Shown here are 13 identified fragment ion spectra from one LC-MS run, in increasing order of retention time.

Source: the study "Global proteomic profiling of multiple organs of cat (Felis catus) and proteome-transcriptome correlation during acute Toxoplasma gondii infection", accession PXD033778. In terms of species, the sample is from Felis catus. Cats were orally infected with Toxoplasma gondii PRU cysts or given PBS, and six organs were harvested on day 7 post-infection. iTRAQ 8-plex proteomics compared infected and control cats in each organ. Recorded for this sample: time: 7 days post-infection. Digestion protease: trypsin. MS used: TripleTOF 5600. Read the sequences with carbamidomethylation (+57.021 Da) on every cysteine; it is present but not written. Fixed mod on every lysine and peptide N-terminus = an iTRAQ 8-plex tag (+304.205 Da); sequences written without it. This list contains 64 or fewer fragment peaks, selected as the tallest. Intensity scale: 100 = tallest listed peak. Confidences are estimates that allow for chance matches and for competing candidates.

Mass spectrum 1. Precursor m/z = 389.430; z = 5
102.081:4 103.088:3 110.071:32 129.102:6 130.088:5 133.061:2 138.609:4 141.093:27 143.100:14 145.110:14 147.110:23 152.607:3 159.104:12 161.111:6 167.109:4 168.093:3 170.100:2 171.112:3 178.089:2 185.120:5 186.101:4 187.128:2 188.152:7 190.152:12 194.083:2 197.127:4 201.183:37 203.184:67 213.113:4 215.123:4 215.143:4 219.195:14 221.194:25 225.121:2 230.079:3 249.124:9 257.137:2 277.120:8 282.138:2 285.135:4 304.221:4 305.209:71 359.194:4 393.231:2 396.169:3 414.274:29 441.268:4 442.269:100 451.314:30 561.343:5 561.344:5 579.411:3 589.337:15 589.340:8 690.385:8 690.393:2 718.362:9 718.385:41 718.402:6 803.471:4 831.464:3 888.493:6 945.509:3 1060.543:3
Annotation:
* 451.314 = y1 +K
* 442.269 = b1 +H
* 589.340 = b2 +F
* 718.385 = b3 +E
* 831.464 = b4 +L
* 888.493 = b5 +G
* 945.509 = b6 +G
* 1060.543 = b7 +D
* 414.274 = a1
* 561.344 = a2
* 690.385 = a3
* 803.471 = a4
* 230.079 = int(GGD)
* 110.071 = imm. H
Plausible peptides:
* HFELGGDKK [0.99]

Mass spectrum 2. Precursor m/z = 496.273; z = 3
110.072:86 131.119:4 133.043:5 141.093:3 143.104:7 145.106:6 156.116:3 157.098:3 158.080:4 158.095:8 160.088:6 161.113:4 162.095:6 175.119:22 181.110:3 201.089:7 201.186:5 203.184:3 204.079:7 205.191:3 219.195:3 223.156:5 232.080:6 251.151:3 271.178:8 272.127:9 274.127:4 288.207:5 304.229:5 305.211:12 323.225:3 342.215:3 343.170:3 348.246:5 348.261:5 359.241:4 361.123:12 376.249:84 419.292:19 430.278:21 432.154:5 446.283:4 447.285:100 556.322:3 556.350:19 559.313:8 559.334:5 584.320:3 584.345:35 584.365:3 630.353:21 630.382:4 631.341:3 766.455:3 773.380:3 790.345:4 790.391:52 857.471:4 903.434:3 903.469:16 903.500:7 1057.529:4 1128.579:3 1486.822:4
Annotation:
* 175.119 = y1 +R
* 288.207 = y2 +L
* 359.241 = y3 +A
* 430.278 = y4 +A
* 559.313 = y5 +E
* 630.353 = y6 +A
* 790.391 = y7 +C
* 903.469 = y8 +L
* 376.249 = b1 +A
* 447.285 = b2 +A
* 584.345 = b3 +H
* 857.471 = b5 +LC
* 1057.529 = b7 +AE
* 1128.579 = b8 +A
* 158.095 = y1-NH3
* 271.178 = y2-NH3
* 342.215 = y3-NH3
* 348.261 = a1
* 419.292 = a2
* 556.350 = a3
* 201.089 = int(AE)
* 223.156 = int(HL-CO)
* 251.151 = int(HL)
* 432.154 = int(CAEA)
* 110.072 = imm. H
* 133.043 = imm. C(cam)
* 305.211 = tag ion
Plausible peptides:
* AAHLCAEAALR [0.99]

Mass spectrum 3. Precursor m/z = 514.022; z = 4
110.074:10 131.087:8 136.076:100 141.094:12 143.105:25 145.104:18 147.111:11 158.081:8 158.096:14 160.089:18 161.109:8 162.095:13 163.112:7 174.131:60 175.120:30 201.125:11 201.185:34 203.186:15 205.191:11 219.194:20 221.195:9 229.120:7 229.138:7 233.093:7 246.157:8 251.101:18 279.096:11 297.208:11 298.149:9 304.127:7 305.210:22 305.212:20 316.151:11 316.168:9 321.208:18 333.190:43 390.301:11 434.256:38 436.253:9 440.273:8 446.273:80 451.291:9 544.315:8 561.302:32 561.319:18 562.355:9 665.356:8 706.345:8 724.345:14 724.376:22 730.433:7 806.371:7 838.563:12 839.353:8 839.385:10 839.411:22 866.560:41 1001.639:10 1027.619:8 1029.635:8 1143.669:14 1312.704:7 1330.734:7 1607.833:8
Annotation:
* 175.120 = y1 +R
* 246.157 = y2 +A
* 333.190 = y3 +S
* 446.273 = y4 +L
* 561.302 = y5 +D
* 724.376 = y6 +Y
* 839.385 = y7 +D
* 434.256 = b1 +E
* 866.560 = b2 +K
* 1029.635 = b3 +Y
* 1143.669 = b4 +N
* 1607.833 = b8
* 158.096 = y1-NH3
* 316.168 = y3-NH3
* 706.345 = y6-H2O
* 1312.704 = b6-NH3
* 838.563 = a2
* 1001.639 = a3
* 201.125 = int(LS)
* 229.120 = int(DL)
* 316.151 = int(DLS)
* 136.076 = imm. Y
* 305.212 = tag ion
Plausible peptides:
* EKYNADYDLSAR [0.99]

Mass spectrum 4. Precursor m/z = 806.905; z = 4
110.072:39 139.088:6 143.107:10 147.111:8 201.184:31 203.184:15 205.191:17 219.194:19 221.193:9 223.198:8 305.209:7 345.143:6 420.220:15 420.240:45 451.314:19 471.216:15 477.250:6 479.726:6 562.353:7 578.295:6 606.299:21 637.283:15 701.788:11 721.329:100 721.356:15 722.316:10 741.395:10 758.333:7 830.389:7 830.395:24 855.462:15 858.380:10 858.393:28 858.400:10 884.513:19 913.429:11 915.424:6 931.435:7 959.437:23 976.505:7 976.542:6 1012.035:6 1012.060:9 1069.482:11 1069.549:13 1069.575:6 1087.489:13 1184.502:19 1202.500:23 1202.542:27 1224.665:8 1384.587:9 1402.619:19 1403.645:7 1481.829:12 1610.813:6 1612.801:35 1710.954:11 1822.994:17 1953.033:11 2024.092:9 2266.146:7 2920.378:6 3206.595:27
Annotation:
* 451.314 = y1 +K
* 884.513 = y5
* 1224.665 = y9
* 1481.829 = y11 +TR
* 741.395 = y11(2+)
* 1610.813 = y12 +E
* 855.462 = y13(2+) +V
* 1822.994 = y14 +L
* 976.542 = y15(2+) +E
* 1012.035 = y16(2+) +A
* 1069.549 = y17(2+) +D
* 2266.146 = y18 +Q
* 420.240 = b1 +D
* 606.299 = b3 +GE
* 721.329 = b4 +D
* 858.393 = b5 +H
* 959.437 = b6 +T
* 1087.489 = b7 +Q
* 1202.542 = b8 +D
* 637.283 = b9(2+) +A
* 1402.619 = b10 +E
* 758.333 = b11(2+) +L
* 562.353 = y2-NH3
* 471.216 = b6-H2O(2+)
* 1069.482 = b7-H2O
* 1184.502 = b8-H2O
* 1384.587 = b10-H2O
* 830.395 = a5
* 931.435 = a6
* 1612.801 = p(2+)
* 345.143 = int(TQD)
* 110.072 = imm. H
Plausible peptides:
* DGEDHTQDAELVETRPAGDGTFQK [0.99]

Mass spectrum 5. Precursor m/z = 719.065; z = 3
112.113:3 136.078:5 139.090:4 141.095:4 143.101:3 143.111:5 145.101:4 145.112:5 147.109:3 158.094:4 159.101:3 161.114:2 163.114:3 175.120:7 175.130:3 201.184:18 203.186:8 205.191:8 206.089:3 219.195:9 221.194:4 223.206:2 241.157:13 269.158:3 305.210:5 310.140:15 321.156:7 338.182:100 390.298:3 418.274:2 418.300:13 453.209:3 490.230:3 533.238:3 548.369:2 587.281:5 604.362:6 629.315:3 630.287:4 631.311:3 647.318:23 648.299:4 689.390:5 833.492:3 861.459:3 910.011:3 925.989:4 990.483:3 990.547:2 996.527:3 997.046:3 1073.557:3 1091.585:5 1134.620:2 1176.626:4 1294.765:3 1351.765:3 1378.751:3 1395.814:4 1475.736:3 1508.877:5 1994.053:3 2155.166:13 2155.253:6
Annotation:
* 175.120 = y1 +R
* 338.182 = y2 +Y
* 453.209 = y3 +D
* 647.318 = y5 +PP
* 861.459 = y7 +TI
* 990.483 = y8 +E
* 418.300 = b1 +L
* 604.362 = b3 +GE
* 1294.765 = b6 +KEE
* 1395.814 = b7 +T
* 1508.877 = b8 +I
* 158.094 = y1-NH3
* 321.156 = y2-NH3
* 533.238 = y4-NH3
* 629.315 = y5-H2O
* 630.287 = y5-NH3
* 1378.751 = b7-NH3
* 689.390 = b7-H2O(2+)
* 390.298 = a1
* 310.140 = int(PPD)
* 136.078 = imm. Y
Plausible peptides:
* LGEKEETIPPDYR [0.99]

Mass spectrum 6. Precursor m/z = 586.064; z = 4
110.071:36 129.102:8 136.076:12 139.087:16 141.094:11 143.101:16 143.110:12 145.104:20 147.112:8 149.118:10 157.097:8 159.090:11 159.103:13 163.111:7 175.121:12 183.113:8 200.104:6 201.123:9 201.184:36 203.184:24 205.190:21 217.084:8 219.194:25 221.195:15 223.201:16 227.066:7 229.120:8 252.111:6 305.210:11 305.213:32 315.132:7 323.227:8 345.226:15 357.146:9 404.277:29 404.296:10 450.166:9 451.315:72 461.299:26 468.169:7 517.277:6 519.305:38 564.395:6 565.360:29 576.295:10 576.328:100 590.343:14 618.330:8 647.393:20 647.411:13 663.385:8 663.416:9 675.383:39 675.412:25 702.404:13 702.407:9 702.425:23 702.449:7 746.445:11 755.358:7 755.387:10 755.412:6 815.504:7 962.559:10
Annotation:
* 451.315 = y1 +K
* 565.360 = y2 +N
* 702.425 = y3 +H
* 815.504 = y4 +I
* 962.559 = y5 +F
* 404.277 = b1 +V
* 519.305 = b2 +D
* 576.328 = b3 +G
* 746.445 = b5 +VA
* 110.071 = imm. H
* 305.213 = tag ion
Plausible peptides:
* VDGVAQDGTTMFIHNK [0.99]

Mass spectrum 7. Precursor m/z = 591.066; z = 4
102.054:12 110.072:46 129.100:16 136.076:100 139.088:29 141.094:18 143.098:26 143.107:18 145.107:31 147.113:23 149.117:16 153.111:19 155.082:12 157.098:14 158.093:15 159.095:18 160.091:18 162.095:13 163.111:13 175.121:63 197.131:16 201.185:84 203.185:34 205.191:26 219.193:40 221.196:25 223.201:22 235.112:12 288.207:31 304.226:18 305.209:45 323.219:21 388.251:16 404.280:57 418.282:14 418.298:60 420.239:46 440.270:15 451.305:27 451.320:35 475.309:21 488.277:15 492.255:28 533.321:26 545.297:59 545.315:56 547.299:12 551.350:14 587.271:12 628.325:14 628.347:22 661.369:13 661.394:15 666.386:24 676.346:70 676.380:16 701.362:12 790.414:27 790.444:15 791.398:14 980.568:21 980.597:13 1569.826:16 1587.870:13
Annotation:
* 175.121 = y1 +R
* 288.207 = y2 +L
* 488.277 = y4 +AE
* 545.297 = y5 +G
* 676.346 = y6 +M
* 404.280 = b1 +V
* 551.350 = b2 +F
* 666.386 = b3 +D
* 158.093 = y1-NH3
* 1569.826 = b9-NH3
* 102.054 = imm. E
Plausible peptides:
* VFDKESNGTVMGAELR [0.99]

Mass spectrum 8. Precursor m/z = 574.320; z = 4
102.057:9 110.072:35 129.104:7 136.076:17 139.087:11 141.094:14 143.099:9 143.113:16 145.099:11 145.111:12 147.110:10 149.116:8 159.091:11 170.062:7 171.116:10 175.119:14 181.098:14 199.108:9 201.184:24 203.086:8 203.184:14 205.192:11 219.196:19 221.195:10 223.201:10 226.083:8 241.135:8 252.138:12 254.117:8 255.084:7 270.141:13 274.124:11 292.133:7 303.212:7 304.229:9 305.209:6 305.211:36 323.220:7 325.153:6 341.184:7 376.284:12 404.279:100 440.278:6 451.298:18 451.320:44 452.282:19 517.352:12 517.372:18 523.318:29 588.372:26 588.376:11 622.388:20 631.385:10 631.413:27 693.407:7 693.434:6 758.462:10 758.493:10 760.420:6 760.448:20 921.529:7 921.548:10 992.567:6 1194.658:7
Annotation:
* 451.320 = y1 +K
* 588.376 = y2 +H
* 758.493 = y4 +GL
* 921.548 = y5 +Y
* 992.567 = y6 +A
* 1194.658 = y8 +AM
* 404.279 = b1 +V
* 517.372 = b2 +I
* 631.413 = b3 +N
* 760.448 = b4 +E
* 376.284 = a1
* 274.124 = int(AAM)
* 341.184 = int(PTAA)
* 110.072 = imm. H
* 136.076 = imm. Y
* 305.211 = tag ion
Plausible peptides:
* VINEPTAAAMAYGLHK [0.99]

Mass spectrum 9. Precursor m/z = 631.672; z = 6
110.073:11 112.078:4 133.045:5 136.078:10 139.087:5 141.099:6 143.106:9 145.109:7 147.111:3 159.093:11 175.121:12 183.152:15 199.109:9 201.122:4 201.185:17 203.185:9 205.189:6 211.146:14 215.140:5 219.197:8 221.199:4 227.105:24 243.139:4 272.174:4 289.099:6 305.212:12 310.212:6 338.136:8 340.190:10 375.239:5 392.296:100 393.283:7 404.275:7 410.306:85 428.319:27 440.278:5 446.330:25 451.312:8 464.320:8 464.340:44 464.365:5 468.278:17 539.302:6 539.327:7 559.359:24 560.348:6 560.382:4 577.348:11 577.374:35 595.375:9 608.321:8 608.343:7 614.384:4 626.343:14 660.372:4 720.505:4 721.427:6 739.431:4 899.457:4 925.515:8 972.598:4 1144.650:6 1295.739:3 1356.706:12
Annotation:
* 175.121 = y1 +R
* 720.505 = y3 +LK
* 972.598 = y5 +HD
* 1144.650 = y7 +GD
* 1356.706 = y9 +PD
* 468.278 = b1 +Y
* 626.343 = b3 +AS
* 739.431 = b4 +I
* 899.457 = b5 +C
* 608.343 = b3-H2O
* 721.427 = b4-H2O
* 440.278 = a1
* 110.073 = imm. H
* 133.045 = imm. C(cam)
* 136.078 = imm. Y
* 305.212 = tag ion
Plausible peptides:
* YASICQQNGIVPIVEPEILPDGDHDLKR [0.90]

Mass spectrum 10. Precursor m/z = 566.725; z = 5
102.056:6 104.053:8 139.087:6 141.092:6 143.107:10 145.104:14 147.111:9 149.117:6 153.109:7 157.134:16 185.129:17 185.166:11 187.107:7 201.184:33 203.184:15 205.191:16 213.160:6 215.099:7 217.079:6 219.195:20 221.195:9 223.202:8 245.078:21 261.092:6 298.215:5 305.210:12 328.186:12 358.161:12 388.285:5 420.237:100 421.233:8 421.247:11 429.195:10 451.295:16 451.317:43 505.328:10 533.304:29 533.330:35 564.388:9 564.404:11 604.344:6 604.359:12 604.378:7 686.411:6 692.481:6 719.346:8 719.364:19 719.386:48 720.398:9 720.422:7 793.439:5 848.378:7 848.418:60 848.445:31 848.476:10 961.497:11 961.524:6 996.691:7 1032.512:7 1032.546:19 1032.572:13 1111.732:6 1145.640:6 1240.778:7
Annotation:
* 451.317 = y1 +K
* 564.404 = y2 +L
* 996.691 = y3 +K
* 1111.732 = y4 +D
* 1240.778 = y5 +E
* 686.411 = y6(2+) +M
* 420.237 = b1 +D
* 533.330 = b2 +L
* 604.359 = b3 +A
* 719.386 = b4 +D
* 848.418 = b5 +E
* 961.524 = b6 +L
* 1032.546 = b7 +A
* 1145.640 = b8 +L
* 505.328 = a2
* 157.134 = int(LA-CO)
* 185.129 = int(LA)
* 185.166 = int(LV-CO)
* 213.160 = int(LV)
* 245.078 = int(DE)
* 261.092 = int(ME)
* 328.186 = int(LVD)
* 358.161 = int(DEL)
* 429.195 = int(LADE)
* 102.056 = imm. E
* 104.053 = imm. M
* 305.210 = tag ion
Plausible peptides:
* DLADELALVDVMEDKLK [0.99]

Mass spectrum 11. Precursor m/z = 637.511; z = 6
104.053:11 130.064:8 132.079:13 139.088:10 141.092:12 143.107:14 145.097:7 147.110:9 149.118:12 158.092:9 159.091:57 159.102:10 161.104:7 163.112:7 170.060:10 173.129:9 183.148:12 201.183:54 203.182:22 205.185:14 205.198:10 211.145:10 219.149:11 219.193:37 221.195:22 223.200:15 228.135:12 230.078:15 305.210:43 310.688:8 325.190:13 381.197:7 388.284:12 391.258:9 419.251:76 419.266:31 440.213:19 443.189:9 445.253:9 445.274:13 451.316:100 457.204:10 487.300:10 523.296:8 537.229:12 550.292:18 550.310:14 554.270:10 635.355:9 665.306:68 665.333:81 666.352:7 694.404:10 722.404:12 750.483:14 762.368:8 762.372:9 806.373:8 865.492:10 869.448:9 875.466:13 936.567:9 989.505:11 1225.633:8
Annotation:
* 451.316 = y1 +K
* 750.483 = y3 +LW
* 865.492 = y4 +D
* 635.355 = y11(3+)
* 419.251 = b1 +N
* 550.292 = b2 +M
* 665.333 = b3 +D
* 762.372 = b4 +P
* 875.466 = b5 +L
* 989.505 = b6 +N
* 310.688 = y2-NH3(2+)
* 391.258 = a1
* 440.213 = int(DPLN)
* 443.189 = int(NDNV)
* 457.204 = int(LNDN)
* 104.053 = imm. M
* 159.091 = imm. W
* 305.210 = tag ion
Plausible peptides:
* NMDPLNDNVTSLLNASSDKFVADLWK [0.90]

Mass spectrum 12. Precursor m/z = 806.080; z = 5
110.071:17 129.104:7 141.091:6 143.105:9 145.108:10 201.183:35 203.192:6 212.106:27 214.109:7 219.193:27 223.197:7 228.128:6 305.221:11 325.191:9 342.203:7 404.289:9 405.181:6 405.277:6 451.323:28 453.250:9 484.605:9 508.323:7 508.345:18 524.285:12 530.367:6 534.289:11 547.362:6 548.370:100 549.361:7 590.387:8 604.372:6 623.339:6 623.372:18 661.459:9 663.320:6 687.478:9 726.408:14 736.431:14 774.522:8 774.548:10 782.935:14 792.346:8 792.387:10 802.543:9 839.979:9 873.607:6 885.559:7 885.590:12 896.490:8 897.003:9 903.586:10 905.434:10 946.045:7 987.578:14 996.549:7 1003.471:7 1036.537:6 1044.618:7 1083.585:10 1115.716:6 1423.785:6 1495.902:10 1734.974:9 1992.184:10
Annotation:
* 451.323 = y1 +K
* 548.370 = y2 +P
* 661.459 = y3 +L
* 774.548 = y4 +L
* 873.607 = y5 +V
* 534.289 = b2 +ND
* 663.320 = b3 +E
* 905.434 = b5 +EL
* 726.408 = b7(2+) +NK
* 782.935 = b8(2+) +L
* 1734.974 = b10 +LG
* 896.490 = b11(2+) +G
* 946.045 = b12(2+) +V
* 996.549 = b13(2+) +T
* 987.578 = b13-H2O(2+)
* 524.285 = int(PNIQA)
Plausible peptides:
* NDEELNKLLGGVTIAQGGVLPNIQAVLLPK [0.90]

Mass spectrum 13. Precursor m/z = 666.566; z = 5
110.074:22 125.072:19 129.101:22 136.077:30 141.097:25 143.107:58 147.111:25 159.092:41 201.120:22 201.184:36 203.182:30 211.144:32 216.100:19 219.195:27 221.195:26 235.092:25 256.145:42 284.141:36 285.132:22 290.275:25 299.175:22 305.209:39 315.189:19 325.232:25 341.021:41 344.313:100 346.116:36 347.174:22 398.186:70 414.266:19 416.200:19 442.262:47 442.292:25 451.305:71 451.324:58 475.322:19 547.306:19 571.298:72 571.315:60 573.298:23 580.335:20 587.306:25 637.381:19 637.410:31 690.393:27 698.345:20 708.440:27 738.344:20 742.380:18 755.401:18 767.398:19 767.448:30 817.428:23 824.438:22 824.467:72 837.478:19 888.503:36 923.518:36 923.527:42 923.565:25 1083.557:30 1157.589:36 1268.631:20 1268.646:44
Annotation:
* 451.324 = y1 +K
* 637.410 = y2 +W
* 708.440 = y3 +A
* 571.315 = b2 +HE
* 767.448 = b4 +PV
* 824.467 = b5 +G
* 923.527 = b6 +V
* 1083.557 = b7 +C
* 1268.631 = b9 +GQ
* 637.381 = y8-NH3(2+)
* 299.175 = int(GQI)
* 398.186 = int(PWN)
* 416.200 = int(VGVC)
* 110.074 = imm. H
* 159.092 = imm. W
Plausible peptides:
* HEPVGVCGQIIPWNFPLLMQAWK [0.90]